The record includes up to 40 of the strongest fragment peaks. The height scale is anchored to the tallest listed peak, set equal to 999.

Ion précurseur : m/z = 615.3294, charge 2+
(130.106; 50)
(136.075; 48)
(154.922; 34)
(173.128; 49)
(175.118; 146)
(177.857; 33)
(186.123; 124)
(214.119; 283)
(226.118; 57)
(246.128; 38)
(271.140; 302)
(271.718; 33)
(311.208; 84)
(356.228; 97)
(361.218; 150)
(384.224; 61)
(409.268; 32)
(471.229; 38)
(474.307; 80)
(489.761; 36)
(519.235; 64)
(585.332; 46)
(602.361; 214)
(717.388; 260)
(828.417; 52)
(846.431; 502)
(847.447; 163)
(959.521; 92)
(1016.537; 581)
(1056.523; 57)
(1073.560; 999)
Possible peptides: {"(cam)-VGGLEDQLSVR": "80%", "anything else": "20%"}
Peaks accounted for: 175.118 is y1+, 186.123 is a2+, 214.119 is b2+, 271.140 is b3+, 356.228 is a4+, 361.218 is y3+, 384.224 is b4+, 474.307 is y4+, 585.332 is y5-NH3+, 602.361 is y5+, 717.388 is y6+, 828.417 is y7-H2O+, 846.431 is y7+, 959.521 is y8+, 1016.537 is y9+, 1056.523 is y10-NH3+, 1073.560 is y10+

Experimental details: Organism of origin: Mus musculus. The proteins were cleaved with trypsin. How were the spectra acquired? On Q Exactive, using HCD.